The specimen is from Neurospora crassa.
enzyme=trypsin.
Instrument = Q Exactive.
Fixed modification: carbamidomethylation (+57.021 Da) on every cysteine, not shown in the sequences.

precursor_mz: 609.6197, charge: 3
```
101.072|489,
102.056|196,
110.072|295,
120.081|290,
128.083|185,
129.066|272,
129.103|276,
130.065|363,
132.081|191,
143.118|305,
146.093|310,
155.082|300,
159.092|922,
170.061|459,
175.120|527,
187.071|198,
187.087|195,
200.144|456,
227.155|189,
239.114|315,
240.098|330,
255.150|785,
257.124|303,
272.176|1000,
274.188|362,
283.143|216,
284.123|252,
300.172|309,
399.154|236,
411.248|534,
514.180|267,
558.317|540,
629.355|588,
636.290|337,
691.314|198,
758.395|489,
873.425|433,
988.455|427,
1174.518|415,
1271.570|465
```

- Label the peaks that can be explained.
  a2+ = 272.176, Imm-W = 159.092, y5+ = 629.355, y4+ = 558.317, y3+ = 411.248, y1+ = 175.120, y6+ = 758.395, Imm-Q = 101.072, y11+ = 1271.570, y7+ = 873.425, y8+ = 988.455, y10+ = 1174.518, y2+ = 274.188, y11++ = 636.290, b2+ = 300.172, internal QQ = 257.124, internal PG = 155.082, Imm-H = 110.072, Imm-F = 120.081, internal PGEDD = 514.180, internal PGE = 284.123, internal PGED = 399.154, internal QPG = 283.143, y12-H2O++ = 691.314, internal GE = 187.071, Imm-E = 102.056

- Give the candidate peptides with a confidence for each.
  * WLQQPGEDDEAFHVR: very strong